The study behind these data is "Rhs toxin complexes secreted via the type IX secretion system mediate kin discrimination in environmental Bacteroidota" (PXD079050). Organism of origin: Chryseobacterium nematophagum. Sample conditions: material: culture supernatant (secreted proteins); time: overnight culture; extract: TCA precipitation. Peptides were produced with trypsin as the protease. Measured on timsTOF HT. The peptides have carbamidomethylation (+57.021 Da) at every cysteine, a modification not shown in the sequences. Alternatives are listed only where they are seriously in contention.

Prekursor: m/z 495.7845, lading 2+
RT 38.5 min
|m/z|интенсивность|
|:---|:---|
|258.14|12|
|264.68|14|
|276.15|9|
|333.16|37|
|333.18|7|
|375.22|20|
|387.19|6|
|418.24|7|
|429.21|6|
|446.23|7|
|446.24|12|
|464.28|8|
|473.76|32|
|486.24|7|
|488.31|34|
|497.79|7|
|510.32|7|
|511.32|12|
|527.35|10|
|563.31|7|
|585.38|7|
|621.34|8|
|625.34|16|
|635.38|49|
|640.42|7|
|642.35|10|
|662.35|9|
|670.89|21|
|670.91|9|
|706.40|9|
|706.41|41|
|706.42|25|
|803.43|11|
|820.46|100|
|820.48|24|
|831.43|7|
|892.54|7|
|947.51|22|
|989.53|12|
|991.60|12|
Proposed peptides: {"GINAFIVEK": "secure, 99%"}
Formula: C46H75N11O13
Monoisotopic mass: 989.5546 Da
Error: -0.1 ppm
Bond coverage: 6 of 8
Order not shown by the fragments: G1-I2, E8-K9
Peak assignments: 276.15 = y2, 375.22 = y3, 488.31 = y4, 635.38 = y5, 706.41 = y6, 820.46 = y7, 258.14 = y2-H2O, 803.43 = y7-NH3, 486.24 = b5-NH3, 333.16 = int NAF, 446.24 = int INAF